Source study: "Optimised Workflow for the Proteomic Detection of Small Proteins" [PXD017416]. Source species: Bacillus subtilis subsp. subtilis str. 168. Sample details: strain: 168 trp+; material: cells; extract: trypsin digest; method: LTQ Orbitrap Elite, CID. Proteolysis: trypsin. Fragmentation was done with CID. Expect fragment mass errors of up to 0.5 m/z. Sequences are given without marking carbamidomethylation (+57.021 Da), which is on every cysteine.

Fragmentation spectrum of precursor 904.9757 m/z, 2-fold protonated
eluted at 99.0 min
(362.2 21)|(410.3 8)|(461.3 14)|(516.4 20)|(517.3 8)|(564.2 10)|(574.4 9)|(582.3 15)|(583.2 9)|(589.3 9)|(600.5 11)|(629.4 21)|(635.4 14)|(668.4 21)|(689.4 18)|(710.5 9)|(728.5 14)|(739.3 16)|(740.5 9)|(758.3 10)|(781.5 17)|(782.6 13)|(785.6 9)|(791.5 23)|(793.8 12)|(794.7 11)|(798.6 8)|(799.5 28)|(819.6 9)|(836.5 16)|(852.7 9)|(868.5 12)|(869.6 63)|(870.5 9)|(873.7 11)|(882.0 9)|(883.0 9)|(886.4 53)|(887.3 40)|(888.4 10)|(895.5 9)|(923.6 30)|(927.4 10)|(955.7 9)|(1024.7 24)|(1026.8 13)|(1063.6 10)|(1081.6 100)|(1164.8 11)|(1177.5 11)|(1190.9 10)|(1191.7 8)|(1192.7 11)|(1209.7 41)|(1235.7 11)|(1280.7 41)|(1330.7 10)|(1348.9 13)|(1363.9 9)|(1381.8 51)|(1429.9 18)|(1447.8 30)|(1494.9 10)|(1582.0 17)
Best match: NISITAQGTSFDLVTNK - confident, 99%
Mass error: +2.9 ppm
Species: Bacillus subtilis
Interpreted peaks:
362.2	y3
461.3	y4
574.4	y5
689.4	y6
836.5	y7
923.6	y8
1024.7	y9
1081.6	y10
1209.7	y11
1280.7	y12
1381.8	y13
1494.9	y14
1582.0	y15
791.5	y15^2+
600.5	b6
728.5	b7
886.4	b9
1235.7	b12
1348.9	b13
1447.8	b14
1063.6	y10-18
410.3	b4-18
582.3	b6-18
710.5	b7-18
868.5	b9-18
869.6	b9-17
1330.7	b13-18
870.5	b9-17 iso1